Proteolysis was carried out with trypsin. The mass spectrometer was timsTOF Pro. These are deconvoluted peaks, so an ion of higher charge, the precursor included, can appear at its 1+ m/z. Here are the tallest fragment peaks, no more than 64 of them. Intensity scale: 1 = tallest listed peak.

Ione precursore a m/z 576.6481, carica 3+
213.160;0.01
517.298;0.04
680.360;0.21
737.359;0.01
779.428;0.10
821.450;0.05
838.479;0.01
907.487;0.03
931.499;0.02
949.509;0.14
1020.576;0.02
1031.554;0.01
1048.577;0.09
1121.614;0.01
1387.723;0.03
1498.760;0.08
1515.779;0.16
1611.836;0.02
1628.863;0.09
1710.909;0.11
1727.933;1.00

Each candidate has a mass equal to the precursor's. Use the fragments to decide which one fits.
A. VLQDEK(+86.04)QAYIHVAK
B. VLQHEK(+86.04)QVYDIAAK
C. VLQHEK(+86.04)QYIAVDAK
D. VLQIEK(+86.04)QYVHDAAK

B, peptide VLQHEK(+86.04)QVYDIAAK. b and y ions matched in the spectrum: 4 for A, 12 for B, 9 for C and 4 for D.

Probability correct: 90%
Labelled peaks: 213.160 b2, 517.298 y5, 680.360 y6, 779.428 y7, 821.450 b6, 907.487 y8, 931.499 b7-H2O, 949.509 b7, 1020.576 a8, 1031.554 b8-NH3, 1048.577 b8, 1121.614 y9, 1387.723 y11, 1498.760 y12-NH3, 1515.779 y12, 1611.836 y13-NH3, 1628.863 y13, 1727.933 prec